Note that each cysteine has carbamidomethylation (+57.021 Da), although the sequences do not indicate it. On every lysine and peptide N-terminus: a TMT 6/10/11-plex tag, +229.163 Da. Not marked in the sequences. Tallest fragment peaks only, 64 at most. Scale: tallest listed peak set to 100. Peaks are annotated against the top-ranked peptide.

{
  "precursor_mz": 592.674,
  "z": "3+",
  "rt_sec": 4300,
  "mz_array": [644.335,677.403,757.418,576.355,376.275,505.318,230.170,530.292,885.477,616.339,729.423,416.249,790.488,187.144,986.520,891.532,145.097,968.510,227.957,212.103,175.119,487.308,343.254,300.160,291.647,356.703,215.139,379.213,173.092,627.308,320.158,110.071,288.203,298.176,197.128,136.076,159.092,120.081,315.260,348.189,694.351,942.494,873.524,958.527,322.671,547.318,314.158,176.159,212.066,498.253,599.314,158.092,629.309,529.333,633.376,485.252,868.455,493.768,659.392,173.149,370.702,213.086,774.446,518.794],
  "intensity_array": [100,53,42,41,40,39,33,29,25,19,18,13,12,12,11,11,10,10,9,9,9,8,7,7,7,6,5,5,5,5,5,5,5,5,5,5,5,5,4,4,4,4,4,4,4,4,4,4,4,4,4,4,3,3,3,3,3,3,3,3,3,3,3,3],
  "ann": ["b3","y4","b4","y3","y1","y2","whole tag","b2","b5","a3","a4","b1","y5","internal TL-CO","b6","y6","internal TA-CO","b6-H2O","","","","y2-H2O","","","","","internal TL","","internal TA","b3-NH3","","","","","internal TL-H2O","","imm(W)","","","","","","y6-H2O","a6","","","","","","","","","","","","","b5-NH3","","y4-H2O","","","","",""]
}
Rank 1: WNNLQTLTAEK [99%]
Formula: C74[13C]8H132N18[15N]2O23
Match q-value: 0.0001
Protein: Spectrin alpha chain (alpha-Spec, P13395)
Location: 1163-1173
Measured neutral mass: 1775.000 Da
Stretches of unproven order: none

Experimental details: Organism(s): Drosophila melanogaster. Sample conditions: material: embryos; time: 18-24 h after egg laying; extract: anti-HA immunoprecipitation; mixed conditions: BRWD3-HA IP and Oregon-R control IP, 3 replicates each. Proteolysis was carried out with trypsin. Spectra from Orbitrap Fusion, fragmentation method HCD.